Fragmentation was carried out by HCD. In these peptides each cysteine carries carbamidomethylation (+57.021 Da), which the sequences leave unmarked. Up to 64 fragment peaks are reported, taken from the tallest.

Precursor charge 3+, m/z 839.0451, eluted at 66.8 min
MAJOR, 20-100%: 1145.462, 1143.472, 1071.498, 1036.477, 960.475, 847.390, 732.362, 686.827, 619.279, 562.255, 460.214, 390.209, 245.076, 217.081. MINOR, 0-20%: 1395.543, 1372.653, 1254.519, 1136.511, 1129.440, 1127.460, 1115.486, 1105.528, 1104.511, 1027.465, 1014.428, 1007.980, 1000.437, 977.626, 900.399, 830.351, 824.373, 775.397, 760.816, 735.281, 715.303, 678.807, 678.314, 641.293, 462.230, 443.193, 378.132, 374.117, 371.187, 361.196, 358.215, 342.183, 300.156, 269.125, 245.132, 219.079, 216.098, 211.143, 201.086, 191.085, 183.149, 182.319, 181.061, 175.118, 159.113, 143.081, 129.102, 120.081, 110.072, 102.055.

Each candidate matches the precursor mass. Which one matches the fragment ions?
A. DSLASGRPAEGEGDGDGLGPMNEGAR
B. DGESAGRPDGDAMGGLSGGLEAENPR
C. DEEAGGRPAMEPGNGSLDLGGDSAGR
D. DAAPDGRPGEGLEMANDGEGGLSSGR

C

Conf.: 99%
Assigned peaks:
175.118: y1
390.209: y4
562.255: y6
619.279: y7
732.362: y8
847.390: y9
960.475: y10
1104.511: y12
1372.653: y15
686.827: y15++
1071.498: y23++
245.076: b2
374.117: b3
715.303: b7
1014.428: b10
1143.472: b11
830.351: y9-NH3
678.314: y15-NH3++
1027.465: y22-NH3++
217.081: a2
201.086: EA internal
216.098: SAG internal
269.125: PGN internal
102.055: immonium E